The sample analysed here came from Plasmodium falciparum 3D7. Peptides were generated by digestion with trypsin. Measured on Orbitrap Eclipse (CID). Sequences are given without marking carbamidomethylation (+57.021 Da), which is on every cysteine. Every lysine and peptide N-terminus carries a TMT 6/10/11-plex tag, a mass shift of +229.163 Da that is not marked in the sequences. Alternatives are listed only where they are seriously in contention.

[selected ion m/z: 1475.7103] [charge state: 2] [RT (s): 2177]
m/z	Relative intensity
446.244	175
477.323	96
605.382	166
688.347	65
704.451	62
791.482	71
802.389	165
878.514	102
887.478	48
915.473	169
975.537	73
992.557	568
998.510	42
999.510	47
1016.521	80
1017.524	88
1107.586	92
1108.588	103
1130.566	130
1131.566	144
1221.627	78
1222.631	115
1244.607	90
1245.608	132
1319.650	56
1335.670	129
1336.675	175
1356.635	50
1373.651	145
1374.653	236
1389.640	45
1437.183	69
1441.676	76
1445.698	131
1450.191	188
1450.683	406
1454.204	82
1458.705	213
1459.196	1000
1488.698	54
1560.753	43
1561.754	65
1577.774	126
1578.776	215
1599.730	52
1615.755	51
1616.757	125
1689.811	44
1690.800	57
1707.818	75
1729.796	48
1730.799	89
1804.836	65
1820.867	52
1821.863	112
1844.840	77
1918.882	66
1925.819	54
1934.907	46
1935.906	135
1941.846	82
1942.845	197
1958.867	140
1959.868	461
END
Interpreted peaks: b2 (446.244) | y2 (477.323) | y3 (605.382) | b4 (688.347) | y4 (704.451) | y5 (791.482) | b5 (802.389) | y6 (878.514) | a6 (887.478) | b6 (915.473) | y7-NH3 (975.537) | y7 (992.557) | b7-H2O (998.510) | b7-H2O M+1 (999.510) | b7 (1016.521) | b7 M+1 (1017.524) | y8 (1107.586) | y8 M+1 (1108.588) | b8 (1130.566) | b8 M+1 (1131.566) | y9 (1221.627) | y9 M+1 (1222.631) | b9 (1244.607) | b9 M+1 (1245.608) | y10 (1335.670) | y10 M+1 (1336.675) | b10-NH3 (1356.635) | b10 (1373.651) | b10 M+1 (1374.653) | y12-NH3 (1560.753) | y12-NH3 M+1 (1561.754) | y12 (1577.774) | y12 M+1 (1578.776) | b12 (1615.755) | b13 (1729.796) | b13 M+1 (1730.799) | y14 (1820.867) | y14 M+1 (1821.863) | y15 (1934.907) | b15-NH3 (1941.846) | b15 (1958.867)
Candidates:
#1 TDQNNLTNNENQNNDNSSVQTK | confident
Formula: C111[13C]8H194N36[15N]2O49 | Calculated monoisotopic mass: 2949.4066 Da | Share of listed intensity explained: 56% | Bond coverage: 17 of 21 | Protein match: tRNA (guanine(26)-N(2))-dimethyltransferase (PF3D7_1319300, Q8IEC3) | Species: Plasmodium falciparum | Residues whose order the peaks leave open: T1-D2, Q3-N4, N11-Q12, T21-K22